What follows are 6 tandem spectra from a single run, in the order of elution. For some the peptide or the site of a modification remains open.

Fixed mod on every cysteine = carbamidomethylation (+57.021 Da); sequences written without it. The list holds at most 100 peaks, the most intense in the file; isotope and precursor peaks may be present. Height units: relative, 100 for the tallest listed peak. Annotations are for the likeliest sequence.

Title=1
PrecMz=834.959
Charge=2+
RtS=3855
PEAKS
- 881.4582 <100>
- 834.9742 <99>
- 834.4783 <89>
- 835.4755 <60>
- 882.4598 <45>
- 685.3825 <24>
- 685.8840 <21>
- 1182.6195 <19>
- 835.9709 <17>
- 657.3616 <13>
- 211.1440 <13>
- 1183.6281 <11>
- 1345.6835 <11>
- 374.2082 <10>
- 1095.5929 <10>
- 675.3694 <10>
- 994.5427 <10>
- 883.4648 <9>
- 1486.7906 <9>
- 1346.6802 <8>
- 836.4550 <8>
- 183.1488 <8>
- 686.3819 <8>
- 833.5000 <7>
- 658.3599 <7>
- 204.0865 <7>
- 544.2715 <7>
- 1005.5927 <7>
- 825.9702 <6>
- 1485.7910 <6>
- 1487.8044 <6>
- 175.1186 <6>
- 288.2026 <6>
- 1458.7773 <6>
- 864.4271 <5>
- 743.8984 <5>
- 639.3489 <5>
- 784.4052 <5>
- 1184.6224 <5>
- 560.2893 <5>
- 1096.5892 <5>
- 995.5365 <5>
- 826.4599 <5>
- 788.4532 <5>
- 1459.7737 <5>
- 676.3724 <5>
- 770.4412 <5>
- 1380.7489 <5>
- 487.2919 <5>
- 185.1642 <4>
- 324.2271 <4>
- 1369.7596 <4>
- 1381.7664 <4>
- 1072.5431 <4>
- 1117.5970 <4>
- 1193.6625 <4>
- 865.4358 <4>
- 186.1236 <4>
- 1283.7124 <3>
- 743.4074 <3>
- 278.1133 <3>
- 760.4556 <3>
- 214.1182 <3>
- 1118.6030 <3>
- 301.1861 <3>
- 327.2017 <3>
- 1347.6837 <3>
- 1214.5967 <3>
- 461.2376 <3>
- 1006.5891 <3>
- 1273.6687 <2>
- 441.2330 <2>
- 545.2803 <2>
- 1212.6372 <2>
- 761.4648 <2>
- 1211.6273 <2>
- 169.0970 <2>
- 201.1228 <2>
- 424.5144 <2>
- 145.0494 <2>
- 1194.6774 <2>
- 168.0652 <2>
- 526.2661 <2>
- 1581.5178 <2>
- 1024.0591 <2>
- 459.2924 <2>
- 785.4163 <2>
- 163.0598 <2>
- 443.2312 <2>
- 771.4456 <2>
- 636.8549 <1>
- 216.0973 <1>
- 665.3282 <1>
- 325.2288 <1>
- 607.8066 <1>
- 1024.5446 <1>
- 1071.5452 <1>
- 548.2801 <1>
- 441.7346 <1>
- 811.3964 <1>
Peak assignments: 175.1186 y1 +R | 784.4052 y6 | 881.4582 y7 +P | 441.2330 y7²⁺ | 994.5427 y8 +L | 1095.5929 y9 +T | 1182.6195 y10 +S | 1345.6835 y11 +Y | 1458.7773 y12 +L | 211.1440 b2 +IP | 324.2271 b3 +L | 487.2919 b4 +Y | 675.3694 b6 +ST | 788.4532 b7 +L | 864.4271 y7-NH3 | 657.3616 b6-H2O | 770.4412 b7-H2O | 183.1488 a2 | 459.2924 a4 | 760.4556 a7 | 374.2082 internal PLY | 461.2376 internal PLYS | 325.2288 b3 13C | 441.7346 y7²⁺ 13C | 658.3599 b6-H2O 13C | 676.3724 b6 13C | 761.4648 a7 13C | 771.4456 b7-H2O 13C | 865.4358 y7-NH3 13C | 882.4598 y7 13C | 883.4648 y7 13C2 | 1096.5892 y9 13C | 1183.6281 y10 13C | 1184.6224 y10 13C2 | 1346.6802 y11 13C | 1347.6837 y11 13C2 | 1459.7737 y12 13C
Possible sequences:
- IPLYSTLPPQQQQR | high
Mods: none
Theoretical neutral mass: 1667.8995 Da
Cleavages seen: 8 of 13
From protein: ATP-dependent RNA helicase DHX15 (DHX15, O43143)
Species: Homo sapiens
Residues whose order the peaks leave open: I1-P2, P9-Q13

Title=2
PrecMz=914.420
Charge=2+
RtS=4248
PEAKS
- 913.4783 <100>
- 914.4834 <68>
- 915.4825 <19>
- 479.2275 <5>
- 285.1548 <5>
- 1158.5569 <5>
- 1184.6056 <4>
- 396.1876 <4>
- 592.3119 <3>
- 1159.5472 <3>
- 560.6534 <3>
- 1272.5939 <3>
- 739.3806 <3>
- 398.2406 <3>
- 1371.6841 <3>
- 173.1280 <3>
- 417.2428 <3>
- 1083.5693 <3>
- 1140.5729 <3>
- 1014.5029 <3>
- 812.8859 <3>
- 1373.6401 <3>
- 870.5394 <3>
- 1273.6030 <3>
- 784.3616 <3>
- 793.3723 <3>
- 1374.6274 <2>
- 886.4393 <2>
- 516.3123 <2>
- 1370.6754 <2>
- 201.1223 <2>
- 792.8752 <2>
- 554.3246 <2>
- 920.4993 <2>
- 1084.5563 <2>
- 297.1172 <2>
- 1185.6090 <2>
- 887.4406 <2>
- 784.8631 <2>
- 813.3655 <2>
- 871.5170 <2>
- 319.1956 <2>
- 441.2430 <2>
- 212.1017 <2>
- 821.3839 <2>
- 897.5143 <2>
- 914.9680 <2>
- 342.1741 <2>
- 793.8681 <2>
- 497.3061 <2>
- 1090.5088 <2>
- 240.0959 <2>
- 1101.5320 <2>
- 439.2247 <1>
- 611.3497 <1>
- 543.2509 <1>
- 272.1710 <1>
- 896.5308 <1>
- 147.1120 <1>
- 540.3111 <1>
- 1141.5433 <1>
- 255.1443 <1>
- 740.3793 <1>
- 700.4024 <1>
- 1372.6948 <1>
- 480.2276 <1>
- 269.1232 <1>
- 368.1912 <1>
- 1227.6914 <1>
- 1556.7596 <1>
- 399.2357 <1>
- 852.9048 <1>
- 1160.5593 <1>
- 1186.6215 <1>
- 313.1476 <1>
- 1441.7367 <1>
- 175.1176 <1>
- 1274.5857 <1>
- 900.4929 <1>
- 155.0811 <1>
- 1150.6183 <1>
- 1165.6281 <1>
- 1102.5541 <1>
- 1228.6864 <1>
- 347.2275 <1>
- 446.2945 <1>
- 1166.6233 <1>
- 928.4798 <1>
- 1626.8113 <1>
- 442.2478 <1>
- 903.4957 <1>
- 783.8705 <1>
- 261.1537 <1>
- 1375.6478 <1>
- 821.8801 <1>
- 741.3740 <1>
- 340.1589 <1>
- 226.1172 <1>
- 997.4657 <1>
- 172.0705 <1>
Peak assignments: 147.1120 y1 +K | 319.1956 y3 +TA | 479.2275 y4 +C | 592.3119 y5 +I | 739.3806 y6 +F | 886.4393 y7 +F | 1014.5029 y8 +Q | 1101.5320 y9 +S | 1158.5569 y10 +G | 1272.5939 y11 +N | 1373.6401 y12 +T | 792.8752 y14²⁺ +PN | 821.3839 y15²⁺ +G | 201.1223 y2-NH3 | 997.4657 y8-NH3 | 1141.5433 y10-NH3 | 783.8705 y14-H2O²⁺ | 784.3616 y14-NH3²⁺ | 226.1172 internal AGP | 269.1232 internal GPN | 313.1476 internal PNT | 340.1589 internal AGPN | 480.2276 y4 13C | 740.3793 y6 13C | 784.8631 y14-NH3²⁺ 13C | 793.3723 y14²⁺ 13C | 793.8681 y14²⁺ 13C2 | 821.8801 y15²⁺ 13C | 887.4406 y7 13C | 1273.6030 y11 13C
Possible sequences:
- N[+0.9840]AGPNTNGSQFFICTAK | low
- NAGPN[+0.9840]TNGSQFFICTAK | very low
- NAGPNTNGSQFFICTAK with an M+1 precursor | very low

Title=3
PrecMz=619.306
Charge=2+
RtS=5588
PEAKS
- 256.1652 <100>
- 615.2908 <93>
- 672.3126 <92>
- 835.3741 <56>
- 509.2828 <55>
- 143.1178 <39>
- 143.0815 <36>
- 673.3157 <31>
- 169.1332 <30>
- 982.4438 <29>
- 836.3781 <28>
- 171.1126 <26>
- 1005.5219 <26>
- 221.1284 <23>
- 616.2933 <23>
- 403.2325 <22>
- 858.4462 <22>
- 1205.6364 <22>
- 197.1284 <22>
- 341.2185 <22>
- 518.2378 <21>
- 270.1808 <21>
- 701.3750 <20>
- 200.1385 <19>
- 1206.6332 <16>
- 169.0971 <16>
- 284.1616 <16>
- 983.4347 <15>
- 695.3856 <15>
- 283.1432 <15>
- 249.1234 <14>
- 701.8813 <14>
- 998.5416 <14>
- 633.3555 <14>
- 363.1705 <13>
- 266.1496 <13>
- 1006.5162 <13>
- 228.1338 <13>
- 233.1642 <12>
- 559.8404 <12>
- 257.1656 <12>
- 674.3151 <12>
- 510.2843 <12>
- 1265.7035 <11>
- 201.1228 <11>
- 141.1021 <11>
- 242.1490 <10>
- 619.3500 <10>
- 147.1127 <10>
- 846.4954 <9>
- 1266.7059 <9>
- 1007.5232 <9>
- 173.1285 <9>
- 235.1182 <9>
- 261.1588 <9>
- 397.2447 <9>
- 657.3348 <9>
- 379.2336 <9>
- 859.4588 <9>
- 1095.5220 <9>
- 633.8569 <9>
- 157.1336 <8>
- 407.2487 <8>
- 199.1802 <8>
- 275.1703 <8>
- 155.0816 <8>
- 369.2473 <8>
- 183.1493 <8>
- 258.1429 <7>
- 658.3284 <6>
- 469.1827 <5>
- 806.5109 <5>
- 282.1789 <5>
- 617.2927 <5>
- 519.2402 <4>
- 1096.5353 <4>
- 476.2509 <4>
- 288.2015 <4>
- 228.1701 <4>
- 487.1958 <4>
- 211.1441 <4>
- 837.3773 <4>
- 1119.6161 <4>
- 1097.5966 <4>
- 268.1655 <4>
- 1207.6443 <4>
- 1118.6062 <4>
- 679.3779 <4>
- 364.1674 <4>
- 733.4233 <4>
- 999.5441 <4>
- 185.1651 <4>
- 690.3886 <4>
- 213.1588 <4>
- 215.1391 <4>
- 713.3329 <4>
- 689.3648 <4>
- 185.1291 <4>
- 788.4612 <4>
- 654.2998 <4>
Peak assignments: 147.1127 y1 +K | 364.1674 y3 +CG | 518.2378 y5 +PG | 615.2908 y6 +P | 672.3126 y7 +G | 835.3741 y8 +Y | 982.4438 y9 +F | 1095.5220 y10 +L | 143.0815 b1 +[+43.0058]-V | 256.1652 b2 +L | 403.2325 b3 +F | 228.1701 a2 | 469.1827 internal PPGCG | 257.1656 b2 13C | 519.2402 y5 13C | 616.2933 y6 13C | 617.2927 y6 13C2 | 673.3157 y7 13C | 674.3151 y7 13C2 | 836.3781 y8 13C | 837.3773 y8 13C2
Possible sequences:
- [+43.0058]-VLFYGPPGCGK | high
Mods: carbamylation on the N-terminus
Theoretical neutral mass: 1236.5961 Da
Cleavages seen: 8 of 10
From protein: Transitional endoplasmic reticulum ATPase (VCP, P55072)
Species: Homo sapiens
Residues whose order the peaks leave open: P7-G8, C9-G10

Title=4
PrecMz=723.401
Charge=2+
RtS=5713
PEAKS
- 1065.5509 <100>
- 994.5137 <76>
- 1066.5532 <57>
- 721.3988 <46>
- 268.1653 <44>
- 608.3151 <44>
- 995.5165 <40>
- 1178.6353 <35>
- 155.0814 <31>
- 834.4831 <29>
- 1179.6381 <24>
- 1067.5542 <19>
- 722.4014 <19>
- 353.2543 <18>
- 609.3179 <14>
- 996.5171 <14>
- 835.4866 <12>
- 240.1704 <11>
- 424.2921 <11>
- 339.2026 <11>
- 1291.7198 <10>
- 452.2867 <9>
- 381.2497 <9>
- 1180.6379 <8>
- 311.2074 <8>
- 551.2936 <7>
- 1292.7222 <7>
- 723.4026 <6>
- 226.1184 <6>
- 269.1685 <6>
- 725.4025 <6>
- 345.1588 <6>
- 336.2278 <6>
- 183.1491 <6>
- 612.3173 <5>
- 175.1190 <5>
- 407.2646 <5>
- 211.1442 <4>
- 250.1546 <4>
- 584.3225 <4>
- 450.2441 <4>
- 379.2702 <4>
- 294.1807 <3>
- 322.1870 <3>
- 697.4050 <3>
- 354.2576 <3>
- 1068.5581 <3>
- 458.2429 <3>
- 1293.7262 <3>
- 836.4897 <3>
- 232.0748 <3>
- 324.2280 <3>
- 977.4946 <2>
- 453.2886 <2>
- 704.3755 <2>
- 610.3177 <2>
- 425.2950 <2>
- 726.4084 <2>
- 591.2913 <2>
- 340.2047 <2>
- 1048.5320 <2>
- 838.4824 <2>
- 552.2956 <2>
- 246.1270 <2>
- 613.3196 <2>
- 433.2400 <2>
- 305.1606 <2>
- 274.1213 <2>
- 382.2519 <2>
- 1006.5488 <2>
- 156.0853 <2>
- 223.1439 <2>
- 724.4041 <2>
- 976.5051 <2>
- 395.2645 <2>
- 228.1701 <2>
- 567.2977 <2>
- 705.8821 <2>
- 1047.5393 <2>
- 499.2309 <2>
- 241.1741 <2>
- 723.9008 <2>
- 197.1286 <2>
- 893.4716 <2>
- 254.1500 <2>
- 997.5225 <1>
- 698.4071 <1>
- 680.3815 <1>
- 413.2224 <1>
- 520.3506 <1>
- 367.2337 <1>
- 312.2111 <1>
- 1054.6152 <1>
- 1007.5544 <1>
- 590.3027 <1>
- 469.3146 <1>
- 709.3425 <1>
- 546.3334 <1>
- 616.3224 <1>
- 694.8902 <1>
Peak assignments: 175.1190 y1 +R | 322.1870 y2 +F | 450.2441 y3 +Q | 551.2936 y4 +T | 608.3151 y5 +G | 721.3988 y6 +I | 834.4831 y7 +I | 994.5137 y8 +C | 1065.5509 y9 +A | 1178.6353 y10 +L | 1291.7198 y11 +L | 694.8902 y12²⁺ +P | 155.0814 b2 +GP | 268.1653 b3 +L | 381.2497 b4 +L | 452.2867 b5 +A | 612.3173 b6 +C | 725.4025 b7 +I | 838.4824 b8 +I | 305.1606 y2-NH3 | 590.3027 y5-H2O | 591.2913 y5-NH3 | 704.3755 y6-NH3 | 976.5051 y8-H2O | 977.4946 y8-NH3 | 1047.5393 y9-H2O | 1048.5320 y9-NH3 | 250.1546 b3-H2O | 240.1704 a3 | 353.2543 a4 | 424.2921 a5 | 584.3225 a6 | 697.4050 a7 | 723.4026 precursor²⁺ | 183.1491 internal PL-CO | 211.1442 internal PL | 232.0748 internal AC | 246.1270 internal CI-CO | 274.1213 internal CI | 324.2280 internal PLL | 345.1588 internal LAC | 395.2645 internal PLLA | 458.2429 internal LLAC | 156.0853 b2 13C | 241.1741 a3 13C | 269.1685 b3 13C | 354.2576 a4 13C | 382.2519 b4 13C | 425.2950 a5 13C | 453.2886 b5 13C | 552.2956 y4 13C | 609.3179 y5 13C | 610.3177 y5 13C2 | 613.3196 b6 13C | 698.4071 a7 13C | 722.4014 y6 13C | 723.9008 precursor²⁺ 13C | 724.4041 precursor²⁺ 13C2 | 726.4084 b7 13C | 835.4866 y7 13C | 836.4897 y7 13C2 | 995.5165 y8 13C | 996.5171 y8 13C2 | 997.5225 y8 13C3 | 1066.5532 y9 13C | 1067.5542 y9 13C2 | 1068.5581 y9 13C3 | 1179.6381 y10 13C | 1180.6379 y10 13C2 | 1292.7222 y11 13C | 1293.7262 y11 13C2
Possible sequences:
- GPLLACIIGTQFR | high
Mods: only the fixed ones
Theoretical neutral mass: 1444.7861 Da
Cleavages seen: 12 of 12
From protein: Myeloperoxidase (MPO, P05164)
Species: Homo sapiens
Residues whose order the peaks leave open: none

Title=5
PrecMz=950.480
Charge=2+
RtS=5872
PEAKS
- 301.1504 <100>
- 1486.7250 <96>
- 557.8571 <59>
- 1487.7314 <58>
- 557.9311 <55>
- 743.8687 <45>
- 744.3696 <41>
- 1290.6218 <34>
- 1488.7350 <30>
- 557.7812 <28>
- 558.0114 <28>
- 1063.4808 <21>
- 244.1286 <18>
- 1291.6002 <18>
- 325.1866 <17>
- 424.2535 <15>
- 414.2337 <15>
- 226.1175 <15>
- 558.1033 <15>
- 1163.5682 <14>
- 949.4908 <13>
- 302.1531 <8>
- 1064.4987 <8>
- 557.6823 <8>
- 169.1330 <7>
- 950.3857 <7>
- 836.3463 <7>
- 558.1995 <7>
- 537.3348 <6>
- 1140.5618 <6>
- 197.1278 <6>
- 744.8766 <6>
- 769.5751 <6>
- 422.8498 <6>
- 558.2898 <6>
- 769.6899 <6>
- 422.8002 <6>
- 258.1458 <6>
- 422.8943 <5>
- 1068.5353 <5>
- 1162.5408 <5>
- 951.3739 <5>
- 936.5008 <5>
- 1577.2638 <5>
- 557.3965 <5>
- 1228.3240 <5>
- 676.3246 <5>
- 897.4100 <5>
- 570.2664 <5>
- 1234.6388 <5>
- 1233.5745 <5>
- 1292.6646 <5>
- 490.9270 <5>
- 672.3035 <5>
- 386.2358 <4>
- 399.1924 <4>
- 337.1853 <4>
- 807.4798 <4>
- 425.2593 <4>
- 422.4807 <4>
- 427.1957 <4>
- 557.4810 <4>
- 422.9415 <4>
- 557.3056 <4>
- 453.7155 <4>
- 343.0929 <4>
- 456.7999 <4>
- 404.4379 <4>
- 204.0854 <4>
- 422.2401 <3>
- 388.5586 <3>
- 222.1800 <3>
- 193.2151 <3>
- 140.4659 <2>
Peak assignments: 676.3246 y7 | 836.3463 y8 +C | 1063.4808 y10 +IN | 1162.5408 y11 +V | 1233.5745 y12 +A | 1290.6218 y13 +G | 1486.7250 y15 +PV | 743.8687 y15²⁺ | 244.1286 b2 +[+43.0058]-SL | 301.1504 b3 +G | 414.2337 b4 +L | 258.1458 y3-NH3 | 226.1175 b2-H2O | 386.2358 a4 | 169.1330 internal PV-CO | 197.1278 internal PV | 325.1866 internal PVGA | 424.2535 internal PVGAV | 537.3348 internal PVGAVI | 302.1531 b3 13C | 425.2593 internal PVGAV 13C | 744.3696 y15²⁺ 13C | 744.8766 y15²⁺ 13C2 | 1487.7314 y15 13C | 1488.7350 y15 13C2
Possible sequences:
- [+43.0058]-SLGLPVGAVINCADNTGAK | high
Mods: carbamylation on the N-terminus
Theoretical neutral mass: 1898.9520 Da
Cleavages seen: 9 of 18
From protein: Large ribosomal subunit protein uL14 (RPL23, P62829)
Species: Homo sapiens
Residues whose order the peaks leave open: S1-L2, P5-V6, I10-N11, A13-K19

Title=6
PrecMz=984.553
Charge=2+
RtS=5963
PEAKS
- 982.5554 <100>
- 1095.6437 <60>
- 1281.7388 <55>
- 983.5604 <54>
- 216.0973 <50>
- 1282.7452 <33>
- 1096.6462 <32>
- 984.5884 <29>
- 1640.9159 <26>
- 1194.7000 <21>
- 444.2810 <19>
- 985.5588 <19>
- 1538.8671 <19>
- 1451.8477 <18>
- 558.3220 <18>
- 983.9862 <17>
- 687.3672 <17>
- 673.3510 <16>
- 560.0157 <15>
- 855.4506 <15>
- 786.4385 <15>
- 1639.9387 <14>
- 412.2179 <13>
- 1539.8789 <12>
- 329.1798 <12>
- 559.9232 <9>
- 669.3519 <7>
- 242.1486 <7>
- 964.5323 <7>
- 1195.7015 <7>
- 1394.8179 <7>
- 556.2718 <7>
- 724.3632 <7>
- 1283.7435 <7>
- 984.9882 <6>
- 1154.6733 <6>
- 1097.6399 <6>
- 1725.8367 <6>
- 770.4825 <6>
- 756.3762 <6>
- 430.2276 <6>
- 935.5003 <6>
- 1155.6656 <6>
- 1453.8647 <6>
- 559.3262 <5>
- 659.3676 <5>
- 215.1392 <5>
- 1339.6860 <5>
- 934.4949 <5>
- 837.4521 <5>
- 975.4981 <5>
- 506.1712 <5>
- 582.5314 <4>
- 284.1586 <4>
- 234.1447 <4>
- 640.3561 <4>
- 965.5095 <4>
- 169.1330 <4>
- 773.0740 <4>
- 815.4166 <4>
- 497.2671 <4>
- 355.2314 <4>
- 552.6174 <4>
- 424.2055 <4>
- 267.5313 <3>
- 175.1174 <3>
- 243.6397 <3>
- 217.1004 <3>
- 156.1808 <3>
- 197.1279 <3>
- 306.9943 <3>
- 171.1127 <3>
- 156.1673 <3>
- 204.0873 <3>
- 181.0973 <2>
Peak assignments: 234.1447 y2 +SK | 444.2810 y4 +PL | 558.3220 y5 +N | 673.3510 y6 +D | 786.4385 y7 +L | 982.5554 y9 +PV | 1095.6437 y10 +L | 1194.7000 y11 +V | 1281.7388 y12 +S | 1394.8179 y13 +L | 1451.8477 y14 +G | 1538.8671 y15 +S | 1639.9387 y16 +T | 216.0973 b2 +SQ | 329.1798 b3 +I | 430.2276 b4 +T | 687.3672 b7 +SGL | 964.5323 y9-H2O | 412.2179 b4-H2O | 556.2718 b6-H2O | 669.3519 b7-H2O | 756.3762 b8-H2O | 855.4506 b9-H2O | 659.3676 a7 | 169.1330 internal PV-CO | 171.1127 internal GL | 197.1279 internal PV | 215.1392 internal IT | 242.1486 internal QI | 217.1004 b2 13C | 559.3262 y5 13C | 983.5604 y9 13C | 1096.6462 y10 13C | 1097.6399 y10 13C2 | 1195.7015 y11 13C | 1282.7452 y12 13C | 1283.7435 y12 13C2 | 1539.8789 y15 13C
Possible sequences:
- SQITSGLSVLPVLDNPLSK | high
Mods: none
Theoretical neutral mass: 1967.0939 Da
Cleavages seen: 14 of 18
From protein: Protein transport protein Sec24C (SEC24C, P53992)
Species: Homo sapiens
Residues whose order the peaks leave open: S1-Q2, P11-V12, P16-L17, S18-K19

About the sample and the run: The origin of the sample is Homo sapiens. Conditions of this sample: strain: NB4; material: cells; medium: RPMI-1640; method: label-free nanoLC-MS/MS, Q Exactive, Top10 HCD. Fragmentation method: HCD.